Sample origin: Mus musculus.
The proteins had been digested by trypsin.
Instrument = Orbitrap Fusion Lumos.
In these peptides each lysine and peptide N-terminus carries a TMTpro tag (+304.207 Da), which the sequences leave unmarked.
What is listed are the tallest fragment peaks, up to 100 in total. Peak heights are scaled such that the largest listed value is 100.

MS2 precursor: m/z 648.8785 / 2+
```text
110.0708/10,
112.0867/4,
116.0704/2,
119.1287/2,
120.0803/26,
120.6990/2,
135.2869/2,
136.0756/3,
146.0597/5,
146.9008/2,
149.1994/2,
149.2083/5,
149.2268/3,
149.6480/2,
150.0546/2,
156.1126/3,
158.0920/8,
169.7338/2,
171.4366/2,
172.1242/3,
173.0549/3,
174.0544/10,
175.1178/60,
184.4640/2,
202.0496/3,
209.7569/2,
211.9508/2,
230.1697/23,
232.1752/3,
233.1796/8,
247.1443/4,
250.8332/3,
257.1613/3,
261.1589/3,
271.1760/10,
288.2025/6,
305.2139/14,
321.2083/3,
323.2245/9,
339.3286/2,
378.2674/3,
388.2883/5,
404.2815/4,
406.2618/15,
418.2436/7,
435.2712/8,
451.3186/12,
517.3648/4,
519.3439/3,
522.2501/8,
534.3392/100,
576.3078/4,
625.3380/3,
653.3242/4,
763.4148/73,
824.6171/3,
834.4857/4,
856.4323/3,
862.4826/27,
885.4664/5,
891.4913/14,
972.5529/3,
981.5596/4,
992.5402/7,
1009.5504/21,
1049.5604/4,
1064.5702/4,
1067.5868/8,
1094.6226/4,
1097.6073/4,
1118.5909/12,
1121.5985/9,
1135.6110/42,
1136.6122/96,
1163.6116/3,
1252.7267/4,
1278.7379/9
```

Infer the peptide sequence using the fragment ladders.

Precursor: m/z 648.8785; charge: 2+; neutral mass: 1295.742 Da.

y series, C-terminal end first, starting from the mass of water plus a proton (19.018):
y1 175.1178: +156.1000 = R
y2 288.2025: +113.0847 = L/I
y3 435.2712: +147.0687 = F
y4 534.3392: +99.0680 = V
y? 891.4913: +357.1521 = a stretch of undetermined residues
Between the last y ion and the whole peptide (MH+): 405.26 = T with the terminal +304.21

The b ions, taken from the N-terminus, build up from a proton (1.007):
b1 406.2618: +405.2545 = T with the terminal +304.21
b2 519.3439: +113.0821 = L/I
b4 763.4148: +244.0709 = a gap that may be D + E, or M(+15.99) + P (this step gives no order)
b5 862.4826: +99.0678 = V
b6 1009.5504: +147.0678 = F
MH+ minus water minus the last b ion: 269.19 = a gap that may be L/I + R (this step gives no order)

What the steps support is TL(244.0709 Da)VFLR; they leave the rest open. Each L may be isoleucine.

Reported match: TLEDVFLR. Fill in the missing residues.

The gap of 244.0709 is ED, calculated 244.070.
The whole peptide comes to 1295.741 Da, against 1295.742 measured.

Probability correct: 99%
Ion assignments: 534.34 (y4) | 763.41 (b4) | 175.12 (y1) | 862.48 (b5) | 120.08 (imm(F)) | 1009.55 (b6) | 406.26 (b1) | 305.21 (tag ion) | 891.49 (y7) | 271.18 (y2-NH3) | 158.09 (y1-NH3) | 435.27 (y3) | 418.24 (y3-NH3) | 288.20 (y2) | 112.09 (imm(R-NH3)) | 834.49 (a5) | 981.56 (a6) | 247.14 (internal VF) | 378.27 (a1) | 519.34 (b2) | 261.16 (internal FL)